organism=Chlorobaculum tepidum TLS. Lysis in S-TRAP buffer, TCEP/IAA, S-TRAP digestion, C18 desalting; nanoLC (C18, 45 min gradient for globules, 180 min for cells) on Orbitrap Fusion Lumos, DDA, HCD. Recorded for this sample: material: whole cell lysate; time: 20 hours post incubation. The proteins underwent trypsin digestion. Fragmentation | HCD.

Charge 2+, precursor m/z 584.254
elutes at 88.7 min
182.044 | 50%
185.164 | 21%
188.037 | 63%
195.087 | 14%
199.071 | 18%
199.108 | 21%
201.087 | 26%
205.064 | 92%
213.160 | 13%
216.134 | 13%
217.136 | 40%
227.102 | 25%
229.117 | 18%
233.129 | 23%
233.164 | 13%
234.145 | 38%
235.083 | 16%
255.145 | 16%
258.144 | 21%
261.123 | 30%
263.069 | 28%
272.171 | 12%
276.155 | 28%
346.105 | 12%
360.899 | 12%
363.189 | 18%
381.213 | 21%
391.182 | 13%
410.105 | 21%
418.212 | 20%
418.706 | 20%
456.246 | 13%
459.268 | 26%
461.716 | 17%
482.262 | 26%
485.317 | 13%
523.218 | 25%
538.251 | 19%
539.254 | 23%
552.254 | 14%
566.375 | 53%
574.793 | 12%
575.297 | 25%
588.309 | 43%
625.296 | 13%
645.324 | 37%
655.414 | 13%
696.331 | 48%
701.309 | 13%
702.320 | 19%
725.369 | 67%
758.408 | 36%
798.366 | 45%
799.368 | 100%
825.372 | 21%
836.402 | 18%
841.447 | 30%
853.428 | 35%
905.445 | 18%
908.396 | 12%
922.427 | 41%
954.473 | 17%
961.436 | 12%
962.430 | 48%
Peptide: DM(+15.99)M(+15.99)LYTFSK [90%]
Modifications: oxidation on M2 and oxidation on M3; Molecular formula: C51H78N10O17S2; Calculated mass: 1166.4988 Da; Explained intensity: 18%; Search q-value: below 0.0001; Observed mass: 1166.493 Da; Residues whose order the peaks leave open: D1-M2, S8-K9
Peaks accounted for: b2-64 = 199.071; y2-18 = 216.134; y2 = 234.145; b2 = 263.069; b3-64 = 346.105; y3 = 381.213; b3 = 410.105; y4 = 482.262; precursor-64(2+) = 552.254; y5 = 645.324; y6 = 758.408; y7-64 = 841.447; y7 = 905.445
Probable co-eluting peptide: GM(+15.99)YPYFDEK [z=2] - b2 = 205.064; y2 = 276.155; y3 = 391.182; y4 = 538.251; y5 = 701.309; y6 = 798.366; y7 = 961.436